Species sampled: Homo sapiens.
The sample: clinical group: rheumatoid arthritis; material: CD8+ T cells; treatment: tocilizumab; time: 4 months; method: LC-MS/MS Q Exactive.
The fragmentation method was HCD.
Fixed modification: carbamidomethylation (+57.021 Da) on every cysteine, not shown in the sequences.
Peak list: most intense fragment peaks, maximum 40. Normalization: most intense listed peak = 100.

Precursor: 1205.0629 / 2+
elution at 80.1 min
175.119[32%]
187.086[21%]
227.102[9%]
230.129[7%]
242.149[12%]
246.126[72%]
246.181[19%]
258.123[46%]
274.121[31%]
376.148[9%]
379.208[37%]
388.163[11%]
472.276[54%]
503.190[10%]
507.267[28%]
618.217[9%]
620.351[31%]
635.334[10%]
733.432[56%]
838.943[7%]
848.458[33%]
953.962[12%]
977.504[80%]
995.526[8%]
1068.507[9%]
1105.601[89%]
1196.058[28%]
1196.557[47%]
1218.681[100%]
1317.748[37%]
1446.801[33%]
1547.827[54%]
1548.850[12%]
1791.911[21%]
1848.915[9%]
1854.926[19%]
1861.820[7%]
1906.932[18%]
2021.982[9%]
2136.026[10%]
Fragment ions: 175.12: y1 +R; 379.21: y3 +GF; 507.27: y4 +Q; 620.35: y5 +I; 733.43: y6 +I; 848.46: y7 +D; 977.50: y8 +E; 1105.60: y9 +K; 1218.68: y10 +L; 1317.75: y11 +V; 1446.80: y12 +E; 1547.83: y13 +T; 838.94: y14++ +E; 1791.91: y15 +D; 1906.93: y16 +D; 953.96: y16++; 2021.98: y17 +D; 1068.51: y18++ +N; 274.12: b2 +CL; 388.16: b3 +N; 503.19: b4 +D; 618.22: b5 +D; 246.13: a2; 1196.06: precursor-H2O++; 1196.56: precursor-NH3++; 242.15: IQ internal
Call: CLNDDDETEVLKEDIIQGFR (0.99)
Calculated monoisotopic mass: 2408.1166 Da
Precursor mass error: -2.2 ppm
Cleavages seen: 17 of 19
Source protein: X-ray repair cross-complementing protein 5 (XRCC5, P13010)
Measured neutral mass: 2408.111 Da
Residues the ladder does not order: C1-L2, G18-F19